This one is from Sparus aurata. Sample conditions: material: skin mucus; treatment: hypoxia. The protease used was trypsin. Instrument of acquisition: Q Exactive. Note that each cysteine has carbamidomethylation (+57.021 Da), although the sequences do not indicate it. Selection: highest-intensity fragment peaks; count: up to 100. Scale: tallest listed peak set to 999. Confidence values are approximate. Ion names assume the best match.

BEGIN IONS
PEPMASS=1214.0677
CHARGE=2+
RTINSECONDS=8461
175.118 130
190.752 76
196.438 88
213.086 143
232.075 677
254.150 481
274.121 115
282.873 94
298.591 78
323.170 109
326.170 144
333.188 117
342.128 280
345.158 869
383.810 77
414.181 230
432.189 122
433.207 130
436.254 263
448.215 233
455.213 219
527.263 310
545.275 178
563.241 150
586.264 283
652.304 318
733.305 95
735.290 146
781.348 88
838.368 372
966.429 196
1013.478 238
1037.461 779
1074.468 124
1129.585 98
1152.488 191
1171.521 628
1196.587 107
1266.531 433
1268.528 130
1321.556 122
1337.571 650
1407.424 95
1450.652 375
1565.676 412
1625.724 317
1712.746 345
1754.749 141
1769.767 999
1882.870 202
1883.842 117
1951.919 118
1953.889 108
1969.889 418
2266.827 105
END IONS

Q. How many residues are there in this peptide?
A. A total of 22 residues.

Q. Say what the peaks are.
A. y1+ = 175.118; y5+ = 652.304; y6+ = 781.348; y7+ = 838.368; y8+ = 966.429; y9+ = 1037.461; y10+ = 1152.488; y11+ = 1266.531; y12+ = 1337.571; y13+ = 1450.652; y14+ = 1565.676; y15+ = 1712.746; y16+ = 1769.767; y18+ = 1969.889; b2+ = 232.075; b3+ = 345.158; b5+ = 545.275; b5-H2O+ = 527.263; int CL = 274.121; int LGFD = 433.207

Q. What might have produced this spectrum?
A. ACLISLGFDIANDAQGENEFSR - confident

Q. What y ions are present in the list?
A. y1, y5, y6, y7, y8, y9, y10, y11, y12, y13, y14, y15, y16 and y18.

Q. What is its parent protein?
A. Actinin, alpha 1 (ACTN1, A0A671YCD7), residues 780 to 801.

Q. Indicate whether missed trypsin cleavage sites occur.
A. Zero.

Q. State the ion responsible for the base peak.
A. The ion y16+ accounts for m/z 1769.767: the last 16 residues (GFDIANDAQGENEFSR), charge 1+.